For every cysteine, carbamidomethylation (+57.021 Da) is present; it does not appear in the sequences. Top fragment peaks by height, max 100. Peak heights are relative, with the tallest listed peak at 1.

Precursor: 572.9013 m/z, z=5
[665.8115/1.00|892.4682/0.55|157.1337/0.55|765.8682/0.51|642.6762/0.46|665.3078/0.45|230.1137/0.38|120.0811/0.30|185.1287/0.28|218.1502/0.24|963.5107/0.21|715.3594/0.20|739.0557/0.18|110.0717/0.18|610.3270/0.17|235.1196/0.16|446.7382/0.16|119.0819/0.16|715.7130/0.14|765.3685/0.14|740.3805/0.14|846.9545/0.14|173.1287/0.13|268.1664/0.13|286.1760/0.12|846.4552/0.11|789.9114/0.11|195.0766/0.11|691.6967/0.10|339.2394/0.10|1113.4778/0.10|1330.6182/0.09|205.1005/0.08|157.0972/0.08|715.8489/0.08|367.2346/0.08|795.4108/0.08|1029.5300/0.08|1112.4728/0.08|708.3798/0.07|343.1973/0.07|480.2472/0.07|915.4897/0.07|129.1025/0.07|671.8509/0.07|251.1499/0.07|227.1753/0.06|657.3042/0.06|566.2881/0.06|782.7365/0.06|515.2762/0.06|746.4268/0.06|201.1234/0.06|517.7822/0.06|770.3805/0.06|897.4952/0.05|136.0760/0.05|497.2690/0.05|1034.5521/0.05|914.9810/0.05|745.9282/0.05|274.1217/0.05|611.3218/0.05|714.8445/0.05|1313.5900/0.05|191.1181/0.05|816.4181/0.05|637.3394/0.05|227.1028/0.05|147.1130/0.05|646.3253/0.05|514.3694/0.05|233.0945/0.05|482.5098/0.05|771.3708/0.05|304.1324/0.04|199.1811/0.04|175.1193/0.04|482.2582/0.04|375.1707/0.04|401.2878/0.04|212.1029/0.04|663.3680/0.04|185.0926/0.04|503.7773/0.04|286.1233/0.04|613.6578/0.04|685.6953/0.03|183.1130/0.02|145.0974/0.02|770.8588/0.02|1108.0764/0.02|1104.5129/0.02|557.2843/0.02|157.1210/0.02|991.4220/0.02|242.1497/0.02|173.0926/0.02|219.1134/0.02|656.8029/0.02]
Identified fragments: 175.1193 y1+ +R | 708.3798 y5+ | 795.4108 y6+ +S | 892.4682 y7+ +P | 446.7382 y7++ | 1029.5300 y8+ +H | 671.8509 y11++ +AEL | 740.3805 y12++ +H | 789.9114 y13++ +V | 846.4552 y14++ +L | 914.9810 y15++ +H | 610.3270 y15+++ | 963.5107 y16++ +P | 642.6762 y16+++ | 691.6967 y17+++ +F | 1108.0764 y19++ +AA | 739.0557 y19+++ | 782.7365 y20+++ +M | 816.4181 y21+++ +T | 230.1137 b2+ +TQ | 343.1973 b3+ +L | 515.2762 b5+ +AT | 646.3253 b6+ +M | 611.3218 b17+++ | 212.1029 b2-H2O+ | 497.2690 b5-H2O+ | 770.3805 b8-H2O+ | 771.3708 b8-NH3+ | 268.1664 int LAT-H2O | 274.1217 int MAA | 286.1233 int ATM-H2O | 286.1760 int LAT | 304.1324 int ATM | 375.1707 int ATMA | 110.0717 imm. H | 120.0811 imm. F | 846.9545 y14++ isotope | 915.4897 y15++ isotope
Interpretation: TQLATMAAFPHLVHAELHPSSFWLR
Confidence: 99%
Lower-ranked matches: none in contention
Molecular formula: C133H198N36O33S; Calculated monoisotopic mass: 2859.4643 Da; Bond coverage: 17 of 24; Observed mass: 2859.470 Da

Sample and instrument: The sample under study is from Homo sapiens. Method used for fragmentation: HCD.